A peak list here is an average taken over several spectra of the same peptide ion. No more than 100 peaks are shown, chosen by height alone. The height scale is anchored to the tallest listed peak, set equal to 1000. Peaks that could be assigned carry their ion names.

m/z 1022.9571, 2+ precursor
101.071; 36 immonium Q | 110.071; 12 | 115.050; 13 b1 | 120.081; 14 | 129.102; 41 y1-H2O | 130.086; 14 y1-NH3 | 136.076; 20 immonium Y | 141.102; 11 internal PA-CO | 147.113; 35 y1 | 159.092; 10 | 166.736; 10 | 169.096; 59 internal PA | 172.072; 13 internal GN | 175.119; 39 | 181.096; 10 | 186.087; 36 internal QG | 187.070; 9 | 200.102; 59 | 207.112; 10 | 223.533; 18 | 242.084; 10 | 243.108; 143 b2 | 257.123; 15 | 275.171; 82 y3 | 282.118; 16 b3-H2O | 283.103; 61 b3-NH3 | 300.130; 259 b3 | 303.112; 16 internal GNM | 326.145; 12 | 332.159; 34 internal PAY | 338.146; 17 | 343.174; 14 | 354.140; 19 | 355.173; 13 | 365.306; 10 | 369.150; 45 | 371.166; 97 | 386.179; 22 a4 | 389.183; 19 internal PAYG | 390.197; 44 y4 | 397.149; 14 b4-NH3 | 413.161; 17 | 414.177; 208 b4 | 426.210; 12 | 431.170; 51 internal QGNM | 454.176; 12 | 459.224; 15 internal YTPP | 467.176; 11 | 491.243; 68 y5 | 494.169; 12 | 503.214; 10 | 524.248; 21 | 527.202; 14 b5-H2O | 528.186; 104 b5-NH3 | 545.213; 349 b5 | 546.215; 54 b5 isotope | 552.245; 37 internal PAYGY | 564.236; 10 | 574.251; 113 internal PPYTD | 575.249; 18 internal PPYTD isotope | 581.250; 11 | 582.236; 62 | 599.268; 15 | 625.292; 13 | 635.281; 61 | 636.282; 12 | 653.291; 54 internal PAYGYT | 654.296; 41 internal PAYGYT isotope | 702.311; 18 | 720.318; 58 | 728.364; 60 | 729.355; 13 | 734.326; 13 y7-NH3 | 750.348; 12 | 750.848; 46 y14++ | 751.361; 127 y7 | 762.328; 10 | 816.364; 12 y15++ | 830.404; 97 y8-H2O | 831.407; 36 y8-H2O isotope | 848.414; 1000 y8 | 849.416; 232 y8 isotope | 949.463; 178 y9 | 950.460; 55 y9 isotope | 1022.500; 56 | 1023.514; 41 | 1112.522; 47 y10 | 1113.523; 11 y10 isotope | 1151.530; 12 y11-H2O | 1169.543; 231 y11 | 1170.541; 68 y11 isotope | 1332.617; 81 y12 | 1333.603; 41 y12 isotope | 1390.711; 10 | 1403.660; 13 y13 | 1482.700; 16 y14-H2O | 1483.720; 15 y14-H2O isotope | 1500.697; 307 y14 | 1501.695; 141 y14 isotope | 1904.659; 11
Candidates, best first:
- (carb)-AQGNMPAYGYTPPYTDGAK - high, 99%
Modifications: carbamylation on the N-terminus
Chemical formula: C90H129N23O30S
Monoisotopic mass: 2043.8996 Da
Bond coverage: 16 of 18
Protein: Periplasmic oligopeptide-binding protein OppA (oppA, P23843)
Protein positions: 334-352
Organism: Escherichia coli
Order taken from the database: P13-Y14, G17-A18

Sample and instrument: Sampled organism(s): Escherichia coli. Fragmentation mode: HCD.